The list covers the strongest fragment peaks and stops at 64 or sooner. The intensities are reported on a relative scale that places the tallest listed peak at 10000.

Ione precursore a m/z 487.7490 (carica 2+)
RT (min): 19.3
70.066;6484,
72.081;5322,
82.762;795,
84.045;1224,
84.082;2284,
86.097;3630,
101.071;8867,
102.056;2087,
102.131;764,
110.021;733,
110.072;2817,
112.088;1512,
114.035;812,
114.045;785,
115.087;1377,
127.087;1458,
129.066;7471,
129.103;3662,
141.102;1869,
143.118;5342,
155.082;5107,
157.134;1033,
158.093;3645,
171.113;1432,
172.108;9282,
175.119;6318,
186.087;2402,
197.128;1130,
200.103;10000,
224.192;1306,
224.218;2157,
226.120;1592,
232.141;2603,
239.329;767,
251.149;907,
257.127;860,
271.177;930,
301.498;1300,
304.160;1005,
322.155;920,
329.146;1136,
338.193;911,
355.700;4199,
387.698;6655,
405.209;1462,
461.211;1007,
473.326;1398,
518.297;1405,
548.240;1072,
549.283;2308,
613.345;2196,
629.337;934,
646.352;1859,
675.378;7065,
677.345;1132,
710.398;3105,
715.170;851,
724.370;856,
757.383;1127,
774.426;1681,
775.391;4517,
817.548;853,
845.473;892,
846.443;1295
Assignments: y1 (175.12) | y2 (304.16) | y3 (405.21) | y4 (518.30) | y5 (646.35) | y6 (775.39) | b1 (129.07) | b2 (200.10) | b3 (329.15) | y1-NH3 (158.09) | y6-H2O (757.38) | a1 (101.07) | a2 (172.11) | immonium E-H2O (84.05) | immonium L/I (86.10) | immonium E (102.06) | immonium R-NH3 (112.09)
Match: [Carbamidomethyl]-AAEQLTER (85%)
Modifications: carbamidomethylation on the N-terminus; Elemental formula: C39H67N13O16; Monoisotopic mass: 973.4829 Da; Intensity explained: 41%; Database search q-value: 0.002; Protein: ATP synthase gamma chain (atpG, A0ABY6IES3); Organism: Streptomyces peucetius; Residues whose order the peaks leave open: none

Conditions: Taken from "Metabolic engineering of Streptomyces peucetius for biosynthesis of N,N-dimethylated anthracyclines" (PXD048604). Material from Streptomyces peucetius subsp. caesius was analysed. The proteins had been digested by trypsin. The mass spectrometer used was Q Exactive HF, with HCD as the fragmentation method.